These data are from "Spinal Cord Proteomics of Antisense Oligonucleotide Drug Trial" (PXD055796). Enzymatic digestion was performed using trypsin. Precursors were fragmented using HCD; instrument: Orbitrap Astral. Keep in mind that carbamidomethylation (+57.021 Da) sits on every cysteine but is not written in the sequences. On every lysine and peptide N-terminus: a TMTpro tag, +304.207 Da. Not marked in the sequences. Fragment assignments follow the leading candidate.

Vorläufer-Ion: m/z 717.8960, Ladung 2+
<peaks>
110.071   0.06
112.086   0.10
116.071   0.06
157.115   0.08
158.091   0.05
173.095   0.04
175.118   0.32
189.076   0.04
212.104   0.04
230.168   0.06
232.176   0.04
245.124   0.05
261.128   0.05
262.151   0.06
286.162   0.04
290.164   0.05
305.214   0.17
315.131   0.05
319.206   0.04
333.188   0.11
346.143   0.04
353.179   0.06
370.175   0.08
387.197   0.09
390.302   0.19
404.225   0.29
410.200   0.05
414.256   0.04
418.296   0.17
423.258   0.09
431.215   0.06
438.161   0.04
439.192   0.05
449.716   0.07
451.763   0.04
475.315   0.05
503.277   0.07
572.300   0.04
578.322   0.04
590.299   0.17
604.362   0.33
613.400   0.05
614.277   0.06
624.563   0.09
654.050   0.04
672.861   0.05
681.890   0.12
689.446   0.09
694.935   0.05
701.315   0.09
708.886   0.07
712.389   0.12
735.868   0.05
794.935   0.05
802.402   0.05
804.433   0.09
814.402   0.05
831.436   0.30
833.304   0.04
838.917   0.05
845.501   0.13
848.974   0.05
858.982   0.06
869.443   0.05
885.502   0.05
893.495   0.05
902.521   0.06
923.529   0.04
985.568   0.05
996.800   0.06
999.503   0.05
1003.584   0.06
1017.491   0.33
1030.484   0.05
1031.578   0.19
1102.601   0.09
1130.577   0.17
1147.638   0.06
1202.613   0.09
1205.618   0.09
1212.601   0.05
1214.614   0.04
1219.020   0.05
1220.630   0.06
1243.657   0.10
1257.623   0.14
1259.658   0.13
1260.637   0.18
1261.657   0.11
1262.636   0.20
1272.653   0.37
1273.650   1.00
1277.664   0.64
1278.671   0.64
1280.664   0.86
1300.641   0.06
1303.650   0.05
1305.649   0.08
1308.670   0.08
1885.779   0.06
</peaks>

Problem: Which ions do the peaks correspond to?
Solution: y1 +R = 175.12, y2 +S = 262.15, y3 +A = 333.19, y4 +A = 404.23, y8 = 831.44, y10 +GE = 1017.49, b1 +L = 418.30, b2 +G = 475.32, b3 +E = 604.36, b5 +LQ = 845.50, b6 +G = 902.52, b7 +E = 1031.58, b8 +A = 1102.60, y1-NH3 = 158.09, y2-NH3 = 245.12, y4-NH3 = 387.20, y7-NH3 = 701.32, y8-NH3 = 814.40, b6-NH3 = 885.50, b10-NH3 = 1243.66, a1 = 390.30, precursor-H2O++ = 708.89, int QGE = 315.13, imm. R-NH3 = 112.09, intact tag = 305.21

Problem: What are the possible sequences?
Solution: LGELQGEAASR
Conf.: 0.99
Not ruled out: none

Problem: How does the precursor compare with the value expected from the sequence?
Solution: Expected m/z 717.8972; deviation -1.7 ppm.

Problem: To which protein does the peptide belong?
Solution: Golgin subfamily A member 3 (GOLGA3, Q08378), residues 754 to 764.

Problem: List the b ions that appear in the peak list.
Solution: b1, b2, b3, b5, b6, b7 and b8.